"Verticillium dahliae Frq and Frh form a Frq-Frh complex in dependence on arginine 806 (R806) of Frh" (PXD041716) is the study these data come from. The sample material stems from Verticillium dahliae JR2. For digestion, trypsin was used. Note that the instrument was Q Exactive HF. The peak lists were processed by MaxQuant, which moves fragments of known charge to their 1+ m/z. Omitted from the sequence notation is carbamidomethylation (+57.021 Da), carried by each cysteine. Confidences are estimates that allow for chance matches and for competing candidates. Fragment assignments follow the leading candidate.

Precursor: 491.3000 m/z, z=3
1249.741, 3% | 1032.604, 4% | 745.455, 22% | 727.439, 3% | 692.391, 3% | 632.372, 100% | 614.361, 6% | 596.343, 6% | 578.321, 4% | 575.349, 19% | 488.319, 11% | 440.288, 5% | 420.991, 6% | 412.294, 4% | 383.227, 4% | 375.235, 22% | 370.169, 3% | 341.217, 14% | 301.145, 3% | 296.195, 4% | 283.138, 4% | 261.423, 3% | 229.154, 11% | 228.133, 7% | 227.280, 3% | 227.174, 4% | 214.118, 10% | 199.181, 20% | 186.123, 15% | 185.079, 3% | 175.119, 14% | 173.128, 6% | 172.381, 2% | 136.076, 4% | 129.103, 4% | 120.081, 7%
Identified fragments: y1 = 175.119, internal NV-CO = 186.123, a2 = 199.181, internal NV = 214.118, b2 = 227.174, internal IN = 228.133, b3 = 341.217, y3 = 375.235, a4 = 412.294, b4 = 440.288, y4 = 488.319, y5 = 575.349, b6-H2O = 596.343, y6 = 632.372, b7 = 727.439, y7 = 745.455, y10 = 1032.604
Top candidate: IINVSSILGSISLR (very strong, 99%)
Elemental formula: C65H118N18O20
Theoretical neutral mass: 1470.8770 Da
Error: +0.8 ppm
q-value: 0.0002
Protein's organism: Verticillium dahliae
Neutral mass: 1470.878 Da
Stretches of unproven order: S5-I7, S12-L13